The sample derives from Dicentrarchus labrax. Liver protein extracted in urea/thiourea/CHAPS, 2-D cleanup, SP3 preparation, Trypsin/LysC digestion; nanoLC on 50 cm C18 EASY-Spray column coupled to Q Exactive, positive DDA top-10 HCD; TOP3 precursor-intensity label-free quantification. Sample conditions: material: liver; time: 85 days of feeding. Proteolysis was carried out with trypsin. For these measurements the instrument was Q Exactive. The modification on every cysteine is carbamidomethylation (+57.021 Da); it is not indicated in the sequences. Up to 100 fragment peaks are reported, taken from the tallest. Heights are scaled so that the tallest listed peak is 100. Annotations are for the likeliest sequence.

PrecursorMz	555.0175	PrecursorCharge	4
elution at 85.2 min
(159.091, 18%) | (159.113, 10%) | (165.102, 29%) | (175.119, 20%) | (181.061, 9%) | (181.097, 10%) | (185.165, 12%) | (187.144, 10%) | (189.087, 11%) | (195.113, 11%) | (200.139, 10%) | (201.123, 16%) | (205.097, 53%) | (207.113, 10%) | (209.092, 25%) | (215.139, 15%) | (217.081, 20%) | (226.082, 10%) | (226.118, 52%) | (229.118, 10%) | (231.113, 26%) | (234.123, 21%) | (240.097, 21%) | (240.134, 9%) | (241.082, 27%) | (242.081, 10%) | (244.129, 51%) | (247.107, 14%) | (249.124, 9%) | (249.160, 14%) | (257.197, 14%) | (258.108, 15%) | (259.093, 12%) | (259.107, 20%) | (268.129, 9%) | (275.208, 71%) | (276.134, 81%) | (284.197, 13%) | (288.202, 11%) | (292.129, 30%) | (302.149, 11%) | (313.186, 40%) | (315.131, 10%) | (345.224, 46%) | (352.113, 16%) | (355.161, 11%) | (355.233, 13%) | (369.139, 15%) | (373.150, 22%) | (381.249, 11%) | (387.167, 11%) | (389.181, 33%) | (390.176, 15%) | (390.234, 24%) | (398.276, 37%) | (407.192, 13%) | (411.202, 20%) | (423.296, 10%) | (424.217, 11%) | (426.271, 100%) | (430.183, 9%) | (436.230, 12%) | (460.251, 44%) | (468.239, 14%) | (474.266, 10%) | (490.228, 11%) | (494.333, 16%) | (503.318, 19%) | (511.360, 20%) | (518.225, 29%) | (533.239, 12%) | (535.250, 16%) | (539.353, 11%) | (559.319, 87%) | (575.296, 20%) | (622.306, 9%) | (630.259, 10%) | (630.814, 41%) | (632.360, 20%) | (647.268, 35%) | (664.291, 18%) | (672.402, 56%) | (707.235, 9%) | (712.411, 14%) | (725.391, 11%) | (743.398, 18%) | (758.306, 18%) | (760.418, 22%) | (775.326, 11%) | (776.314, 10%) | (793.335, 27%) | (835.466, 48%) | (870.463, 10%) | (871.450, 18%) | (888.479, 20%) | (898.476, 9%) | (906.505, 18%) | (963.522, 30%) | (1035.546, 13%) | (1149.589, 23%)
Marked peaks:
| m/z | ion |
|---|---|
| 226.118 | b(2)-H2O |
| 244.129 | b(2) |
| 257.197 | y(2)-H2O |
| 268.129 | b(4)++ |
| 275.208 | y(2) |
| 389.181 | b(3)-H2O |
| 390.176 | int FQN |
| 390.234 | y(3) |
| 407.192 | b(3) |
| 436.230 | y(7)-NH3++ |
| 503.318 | y(4) |
| 518.225 | b(4)-NH3 |
| 533.239 | int FQQE |
| 535.250 | b(4) |
| 575.296 | y(9)++ |
| 630.814 | y(10)-NH3++ |
| 632.360 | y(5) |
| 647.268 | b(5)-NH3 |
| 664.291 | b(5) |
| 743.398 | y(6)-NH3 |
| 760.418 | y(6) |
| 775.326 | b(6)-H2O |
| 776.314 | b(6)-NH3 |
| 793.335 | b(6) |
| 870.463 | y(7)-H2O |
| 871.450 | y(7)-NH3 |
| 888.479 | y(7) |
| 1035.546 | y(8) |
| 1149.589 | y(9) |
Peptide matches:
  DKYQEEFQNFQQELDKK, probability 99%
Modifications: none; Monoisotopic mass: 2216.0386 Da; Intensity explained: 31%; Bond coverage: 13 of 16; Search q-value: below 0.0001; Observed mass: 2216.041 Da; Order not shown by the fragments: D1-K2, F7-Q8